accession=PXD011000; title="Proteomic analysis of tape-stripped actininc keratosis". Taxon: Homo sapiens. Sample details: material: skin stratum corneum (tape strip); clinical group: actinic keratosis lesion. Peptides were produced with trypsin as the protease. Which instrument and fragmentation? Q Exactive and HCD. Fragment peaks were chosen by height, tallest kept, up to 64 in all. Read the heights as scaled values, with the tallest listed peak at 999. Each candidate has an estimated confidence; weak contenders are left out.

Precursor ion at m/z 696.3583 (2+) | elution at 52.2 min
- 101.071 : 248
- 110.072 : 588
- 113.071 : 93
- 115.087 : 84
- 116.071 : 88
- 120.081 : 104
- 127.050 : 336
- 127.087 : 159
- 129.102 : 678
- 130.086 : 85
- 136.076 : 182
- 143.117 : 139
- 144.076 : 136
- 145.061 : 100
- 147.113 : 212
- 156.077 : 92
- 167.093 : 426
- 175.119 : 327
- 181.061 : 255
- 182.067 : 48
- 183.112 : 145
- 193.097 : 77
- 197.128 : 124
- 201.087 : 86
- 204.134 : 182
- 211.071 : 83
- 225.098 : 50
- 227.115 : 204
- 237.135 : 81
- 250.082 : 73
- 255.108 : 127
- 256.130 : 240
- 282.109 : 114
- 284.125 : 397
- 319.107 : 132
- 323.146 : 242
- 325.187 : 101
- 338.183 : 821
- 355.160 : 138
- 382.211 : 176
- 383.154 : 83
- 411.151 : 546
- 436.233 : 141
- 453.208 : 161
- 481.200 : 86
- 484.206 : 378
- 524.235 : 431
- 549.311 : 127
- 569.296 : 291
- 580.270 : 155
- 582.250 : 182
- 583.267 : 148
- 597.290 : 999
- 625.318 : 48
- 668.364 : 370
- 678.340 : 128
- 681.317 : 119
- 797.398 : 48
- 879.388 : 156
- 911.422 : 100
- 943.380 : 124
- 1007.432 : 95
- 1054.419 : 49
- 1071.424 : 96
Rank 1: [Delta:H(2)C(2)]-LGQGVNHAADQAGK (prob. 35%); alternatively other (prob. 65%)
Fragment matches:
101.071: imm(Q)
110.072: imm(H)
129.102: y1-H2O
130.086: y1-NH3
147.113: y1
197.128: b2
204.134: y2
325.187: b3
382.211: b4
797.398: y8
911.422: y9